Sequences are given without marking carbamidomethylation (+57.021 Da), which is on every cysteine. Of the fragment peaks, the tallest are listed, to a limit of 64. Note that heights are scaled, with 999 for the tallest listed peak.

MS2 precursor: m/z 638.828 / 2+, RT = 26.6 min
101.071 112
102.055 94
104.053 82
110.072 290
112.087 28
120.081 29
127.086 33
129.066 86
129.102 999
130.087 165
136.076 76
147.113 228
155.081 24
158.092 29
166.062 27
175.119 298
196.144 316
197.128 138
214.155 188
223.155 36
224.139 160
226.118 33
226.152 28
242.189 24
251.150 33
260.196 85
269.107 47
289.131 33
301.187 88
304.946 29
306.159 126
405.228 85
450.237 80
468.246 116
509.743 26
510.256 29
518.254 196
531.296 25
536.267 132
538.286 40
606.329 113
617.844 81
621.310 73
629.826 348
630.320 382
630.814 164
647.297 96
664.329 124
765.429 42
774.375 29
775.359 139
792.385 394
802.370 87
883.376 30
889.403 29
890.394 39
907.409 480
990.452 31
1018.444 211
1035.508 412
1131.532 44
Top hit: QLKDQQMVMR (secure)
Modifications: none
Monoisotopic mass: 1275.6428 Da
Share of listed intensity explained: 50%
Bond coverage: 8 of 9
From protein: Translocon Sec61/SecY plug domain-containing protein (DPMN_023268, A0A9D4RBL5)
Position in protein: 393-402
Taxon: Dreissena polymorpha
Fragment ions:
m/z 175.119: y1
m/z 306.159: y2
m/z 405.228: y3
m/z 536.267: y4
m/z 664.329: y5
m/z 792.385: y6
m/z 907.409: y7
m/z 1035.508: y8
m/z 518.254: y8²⁺
m/z 158.092: y1-NH3
m/z 289.131: y2-NH3
m/z 647.297: y5-NH3
m/z 775.359: y6-NH3
m/z 889.403: y7-H2O
m/z 509.743: y8-NH3²⁺
m/z 224.139: b2-H2O
m/z 468.246: b4-NH3
m/z 101.071: a1
m/z 214.155: a2
m/z 629.826: prec-H2O²⁺
m/z 630.320: prec-NH3²⁺
m/z 104.053: imm(M)
m/z 112.087: imm(R-NH3)

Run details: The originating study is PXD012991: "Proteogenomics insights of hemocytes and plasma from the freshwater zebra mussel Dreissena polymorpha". The sample comes from Dreissena polymorpha. The proteins underwent trypsin digestion. Measured on Q Exactive.